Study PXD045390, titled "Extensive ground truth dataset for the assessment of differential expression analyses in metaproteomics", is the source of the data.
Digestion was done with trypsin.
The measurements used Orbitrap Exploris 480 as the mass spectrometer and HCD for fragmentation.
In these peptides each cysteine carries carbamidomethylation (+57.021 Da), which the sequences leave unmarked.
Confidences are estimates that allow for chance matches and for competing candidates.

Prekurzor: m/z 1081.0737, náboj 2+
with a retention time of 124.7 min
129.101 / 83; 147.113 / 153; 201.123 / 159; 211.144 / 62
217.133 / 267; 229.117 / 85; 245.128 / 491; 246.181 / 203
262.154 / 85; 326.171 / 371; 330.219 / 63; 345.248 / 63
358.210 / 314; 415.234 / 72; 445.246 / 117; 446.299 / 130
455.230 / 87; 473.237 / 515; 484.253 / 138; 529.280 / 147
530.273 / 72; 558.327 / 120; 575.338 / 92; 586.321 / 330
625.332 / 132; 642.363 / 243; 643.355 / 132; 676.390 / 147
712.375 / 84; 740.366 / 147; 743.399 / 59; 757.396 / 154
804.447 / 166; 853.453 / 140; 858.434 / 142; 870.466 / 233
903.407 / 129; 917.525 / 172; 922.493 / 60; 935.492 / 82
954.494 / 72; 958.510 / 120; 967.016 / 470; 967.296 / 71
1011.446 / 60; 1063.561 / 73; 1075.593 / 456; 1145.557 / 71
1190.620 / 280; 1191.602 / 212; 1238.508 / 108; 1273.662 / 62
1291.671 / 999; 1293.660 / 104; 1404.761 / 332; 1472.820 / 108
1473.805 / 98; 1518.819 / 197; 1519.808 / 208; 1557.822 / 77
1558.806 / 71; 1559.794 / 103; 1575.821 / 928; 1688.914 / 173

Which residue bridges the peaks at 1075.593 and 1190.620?
The peaks are 115.027 apart, matching aspartate (D) with residue mass 115.027.

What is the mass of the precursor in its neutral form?
From (m/z − 1.00728) × 2 we get 2160.133 Da.

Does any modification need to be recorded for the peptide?
No, none.

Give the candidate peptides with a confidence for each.
1. DLPFLGNLTDGTLQTETVVK | 99%

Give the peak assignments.
y1 = 147.113; y2 = 246.181; y3 = 345.248; y4 = 446.299; y5 = 575.338; y6 = 676.390; y7 = 804.447; y8 = 917.525; y10 = 1075.593; y11 = 1190.620; y12 = 1291.671; y13 = 1404.761; y14 = 1518.819; y15 = 1575.821; y16 = 1688.914; y18^2+ = 967.016; b2 = 229.117; b3 = 326.171; b4 = 473.237; b5 = 586.321; b6 = 643.355; b7 = 757.396; b8 = 870.466; y1-18 = 129.101; y12-18 = 1273.662; y15-18 = 1557.822; y15-17 = 1558.806; y18-17^2+ = 958.510; b4-18 = 455.230; b6-18 = 625.332; b7-17 = 740.366; b8-17 = 853.453; b9-17 = 954.494; a2 = 201.123; a4 = 445.246; a5 = 558.327; LP internal = 211.144; PF-28 internal = 217.133; PF internal = 245.128; LPF internal = 358.210; PFLG internal = 415.234; PFLGN internal = 529.280; PFLGNL internal = 642.363

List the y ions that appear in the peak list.
y1, y2, y3, y4, y5, y6, y7, y8, y10, y11, y12, y13, y14, y15, y16 and y18.

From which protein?
Substrate-binding ferrisiderophore receptor (RL2713, Q1MFS1, Rhizobium johnstonii), residues 96 to 115; number of other genes with the same peptide: 15.

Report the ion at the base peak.
m/z 1291.671: y12, the last 12 residues (TDGTLQTETVVK), charge 1+.

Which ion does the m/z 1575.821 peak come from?
m/z 1575.821 is assigned as y15, that is, the last 15 residues (GNLTDGTLQTETVVK), charge 1+.